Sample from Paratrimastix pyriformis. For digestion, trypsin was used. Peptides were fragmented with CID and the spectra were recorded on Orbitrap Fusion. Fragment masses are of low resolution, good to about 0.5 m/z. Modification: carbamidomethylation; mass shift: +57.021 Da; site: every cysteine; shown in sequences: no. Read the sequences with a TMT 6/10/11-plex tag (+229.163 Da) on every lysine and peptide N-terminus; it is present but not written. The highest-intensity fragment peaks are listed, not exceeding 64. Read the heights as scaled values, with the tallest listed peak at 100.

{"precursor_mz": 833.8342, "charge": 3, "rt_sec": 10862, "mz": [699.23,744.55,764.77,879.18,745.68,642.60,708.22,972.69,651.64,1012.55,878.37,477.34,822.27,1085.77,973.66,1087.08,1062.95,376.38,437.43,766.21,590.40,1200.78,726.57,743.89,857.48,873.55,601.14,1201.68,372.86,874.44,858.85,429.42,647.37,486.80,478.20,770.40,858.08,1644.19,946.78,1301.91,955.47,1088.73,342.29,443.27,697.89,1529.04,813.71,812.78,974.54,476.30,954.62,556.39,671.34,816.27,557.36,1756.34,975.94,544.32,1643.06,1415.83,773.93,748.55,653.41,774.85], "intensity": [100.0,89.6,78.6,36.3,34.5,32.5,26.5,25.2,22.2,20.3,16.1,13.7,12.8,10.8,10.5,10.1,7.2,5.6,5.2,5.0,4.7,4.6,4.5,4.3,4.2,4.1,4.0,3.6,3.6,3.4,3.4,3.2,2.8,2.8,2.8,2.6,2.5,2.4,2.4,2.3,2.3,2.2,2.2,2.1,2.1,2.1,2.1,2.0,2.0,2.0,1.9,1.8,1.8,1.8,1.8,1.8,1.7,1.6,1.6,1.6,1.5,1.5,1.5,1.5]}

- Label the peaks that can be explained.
  372.86 (y5++) | 376.38 (y1) | 429.42 (y6++) | 477.34 (y2) | 478.20 (y2 13C) | 590.40 (y3) | 601.14 (b9++) | 642.60 (b10-H2O++) | 647.37 (y4) | 651.64 (b10++) | 699.23 (b11-H2O++) | 708.22 (b11++) | 726.57 (y5-H2O) | 744.55 (y5) | 745.68 (y5 13C) | 764.77 (y12++ or b12++) | 822.27 (b13++) | 873.55 (b6) | 878.37 (b14++) | 946.78 (b16-H2O++) | 972.69 (y7 or b7) | 1012.55 (y17++ or b17++) | 1062.95 (b18++) | 1085.77 (y8) | 1200.78 (b9) | 1201.68 (b9 13C) | 1301.91 (b10) | 1643.06 (b13)

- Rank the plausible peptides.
  #1 VFSPNVVDLTLIDLPGLTK [firm, 99%]

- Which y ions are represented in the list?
  y1, y2, y3, y4, y5, y6 and y8.